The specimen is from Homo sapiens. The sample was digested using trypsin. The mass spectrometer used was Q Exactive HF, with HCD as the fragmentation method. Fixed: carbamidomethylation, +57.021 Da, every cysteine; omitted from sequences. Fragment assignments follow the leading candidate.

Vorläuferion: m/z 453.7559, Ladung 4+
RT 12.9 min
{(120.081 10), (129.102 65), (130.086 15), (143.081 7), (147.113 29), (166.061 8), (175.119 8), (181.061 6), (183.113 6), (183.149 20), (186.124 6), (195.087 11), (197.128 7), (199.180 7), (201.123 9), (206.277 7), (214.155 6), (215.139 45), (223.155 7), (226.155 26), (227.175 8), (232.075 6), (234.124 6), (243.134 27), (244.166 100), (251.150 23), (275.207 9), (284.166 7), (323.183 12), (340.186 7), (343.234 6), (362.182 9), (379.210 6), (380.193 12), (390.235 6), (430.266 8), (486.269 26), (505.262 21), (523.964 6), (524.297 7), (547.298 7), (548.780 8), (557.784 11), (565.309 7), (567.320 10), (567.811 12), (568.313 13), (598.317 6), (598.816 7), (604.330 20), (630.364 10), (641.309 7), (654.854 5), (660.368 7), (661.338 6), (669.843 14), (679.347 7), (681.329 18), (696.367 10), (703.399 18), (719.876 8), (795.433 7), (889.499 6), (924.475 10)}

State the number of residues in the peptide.
It contains 16 residues.

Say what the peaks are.
y1+ +K = 147.113, y2+ +P = 244.166, y3+ +V = 343.234, y4+ +S = 430.266, y5+ +H = 567.320, y5++ = 284.166, y6+ +E = 696.367, y7+ +V = 795.433, y8+ +E = 924.475, y10++ +PI = 567.811, y12++ +GK = 660.368, y13+++ +H = 486.269, y14+++ +L = 523.964, b2+ +IE = 243.134, y1-H2O+ = 129.102, y1-NH3+ = 130.086, y2-H2O+ = 226.155, y6-NH3+ = 679.347, a2+ = 215.139, internal-HGK = 323.183, internal-PIE = 340.186, internal-ELH-H2O = 362.182, internal-ELH = 380.193, y14+++ isotope = 524.297, y10++ isotope = 568.313

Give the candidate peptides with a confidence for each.
IELHGKPIEVEHSVPK
Confidence: 0.99
Probably co-isolated: ACQLSVVVDDKK [z=3] - b2+ = 232.075, y2+ = 275.207, y3+ = 390.235, y4+ = 505.262, y5+ = 604.330, y6+ = 703.399, y8+ = 889.499